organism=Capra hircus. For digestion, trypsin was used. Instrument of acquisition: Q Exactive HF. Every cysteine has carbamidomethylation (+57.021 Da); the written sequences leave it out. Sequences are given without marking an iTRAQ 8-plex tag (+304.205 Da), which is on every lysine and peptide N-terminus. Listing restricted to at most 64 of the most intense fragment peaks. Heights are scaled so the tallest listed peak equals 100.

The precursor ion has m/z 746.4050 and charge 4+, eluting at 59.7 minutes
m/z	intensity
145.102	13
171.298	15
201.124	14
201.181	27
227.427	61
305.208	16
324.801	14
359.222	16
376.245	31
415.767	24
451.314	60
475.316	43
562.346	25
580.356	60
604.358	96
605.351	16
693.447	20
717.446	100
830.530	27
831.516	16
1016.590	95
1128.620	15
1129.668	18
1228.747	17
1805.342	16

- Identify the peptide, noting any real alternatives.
  1. AVELLADIVQNCSLEDSQIEK (99%)

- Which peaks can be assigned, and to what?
  717.446  b4
604.358  b3
1016.590  b7
580.356  y2
451.314  y1
475.316  b2
376.245  b1
830.530  b5
562.346  y2-H2O
693.447  y3
1129.668  b8
1228.747  b9
201.124  internal-SL

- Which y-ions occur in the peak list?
  y1, y2 and y3.